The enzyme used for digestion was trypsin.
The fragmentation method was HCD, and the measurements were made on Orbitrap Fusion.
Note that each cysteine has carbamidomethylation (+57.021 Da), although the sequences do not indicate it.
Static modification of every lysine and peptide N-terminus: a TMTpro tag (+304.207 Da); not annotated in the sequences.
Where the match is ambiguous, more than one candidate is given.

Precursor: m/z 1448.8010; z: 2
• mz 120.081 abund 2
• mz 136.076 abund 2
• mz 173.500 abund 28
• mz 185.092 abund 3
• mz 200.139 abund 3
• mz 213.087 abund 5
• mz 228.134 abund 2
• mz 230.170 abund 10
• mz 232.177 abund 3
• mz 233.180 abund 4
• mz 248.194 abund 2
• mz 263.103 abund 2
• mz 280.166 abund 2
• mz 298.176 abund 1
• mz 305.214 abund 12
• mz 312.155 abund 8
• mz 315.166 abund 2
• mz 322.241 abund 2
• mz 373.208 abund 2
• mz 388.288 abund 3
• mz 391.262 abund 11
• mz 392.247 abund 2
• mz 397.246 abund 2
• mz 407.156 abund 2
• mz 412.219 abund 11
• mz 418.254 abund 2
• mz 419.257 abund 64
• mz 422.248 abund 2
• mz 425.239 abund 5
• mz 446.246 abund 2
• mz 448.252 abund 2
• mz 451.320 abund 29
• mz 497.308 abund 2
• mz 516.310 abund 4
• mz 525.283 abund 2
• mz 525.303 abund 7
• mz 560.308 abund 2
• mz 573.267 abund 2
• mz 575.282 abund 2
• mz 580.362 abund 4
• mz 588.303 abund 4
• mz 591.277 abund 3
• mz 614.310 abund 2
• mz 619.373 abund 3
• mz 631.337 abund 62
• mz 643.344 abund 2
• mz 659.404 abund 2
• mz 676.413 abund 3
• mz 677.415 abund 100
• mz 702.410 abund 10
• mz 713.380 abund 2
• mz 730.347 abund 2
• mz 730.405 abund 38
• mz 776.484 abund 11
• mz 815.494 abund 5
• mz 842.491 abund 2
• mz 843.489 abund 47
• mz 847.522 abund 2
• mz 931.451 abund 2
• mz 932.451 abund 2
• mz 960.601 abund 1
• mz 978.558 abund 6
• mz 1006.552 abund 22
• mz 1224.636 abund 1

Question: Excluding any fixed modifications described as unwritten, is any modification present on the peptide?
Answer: No.

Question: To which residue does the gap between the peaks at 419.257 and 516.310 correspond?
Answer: Gap: 97.053 | Match: proline (P) | Residue mass: 97.053

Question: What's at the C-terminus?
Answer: Lysine, K.

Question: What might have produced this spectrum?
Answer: NPDVLYPSLNIGSFDLAVPEK
Probability correct: 99%

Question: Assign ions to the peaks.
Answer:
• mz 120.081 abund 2 imm(F)
• mz 136.076 abund 2 imm(Y)
• mz 173.500 abund 28 ?
• mz 185.092 abund 3 internal PS
• mz 200.139 abund 3 internal LN-CO
• mz 213.087 abund 5 internal PD
• mz 228.134 abund 2 internal LN
• mz 230.170 abund 10 ?
• mz 232.177 abund 3 ?
• mz 233.180 abund 4 ?
• mz 248.194 abund 2 ?
• mz 263.103 abund 2 internal FD
• mz 280.166 abund 2 internal PSL-H2O
• mz 298.176 abund 1 internal PSL
• mz 305.214 abund 12 cleaved tag
• mz 312.155 abund 8 internal PDV
• mz 315.166 abund 2 internal SLN
• mz 322.241 abund 2 ?
• mz 373.208 abund 2 ?
• mz 388.288 abund 3 ?
• mz 391.262 abund 11 a1
• mz 392.247 abund 2 ?
• mz 397.246 abund 2 ?
• mz 407.156 abund 2 internal GSFD
• mz 412.219 abund 11 internal PSLN
• mz 418.254 abund 2 ?
• mz 419.257 abund 64 b1
• mz 422.248 abund 2 ?
• mz 425.239 abund 5 internal PDVL
• mz 446.246 abund 2 ?
• mz 448.252 abund 2 ?
• mz 451.320 abund 29 y1
• mz 497.308 abund 2 ?
• mz 516.310 abund 4 b2
• mz 525.283 abund 2 ?
• mz 525.303 abund 7 internal PSLNI
• mz 560.308 abund 2 ?
• mz 573.267 abund 2 ?
• mz 575.282 abund 2 ?
• mz 580.362 abund 4 y2
• mz 588.303 abund 4 internal PDVLY
• mz 591.277 abund 3 ?
• mz 614.310 abund 2 b3-NH3
• mz 619.373 abund 3 ?
• mz 631.337 abund 62 b3
• mz 643.344 abund 2 ?
• mz 659.404 abund 2 y3-H2O
• mz 676.413 abund 3 ?
• mz 677.415 abund 100 y3
• mz 702.410 abund 10 a4
• mz 713.380 abund 2 b4-NH3
• mz 730.347 abund 2 ?
• mz 730.405 abund 38 b4
• mz 776.484 abund 11 y4
• mz 815.494 abund 5 a5
• mz 842.491 abund 2 ?
• mz 843.489 abund 47 b5
• mz 847.522 abund 2 y5
• mz 931.451 abund 2 ?
• mz 932.451 abund 2 ?
• mz 960.601 abund 1 y6
• mz 978.558 abund 6 a6
• mz 1006.552 abund 22 b6
• mz 1224.636 abund 1 ?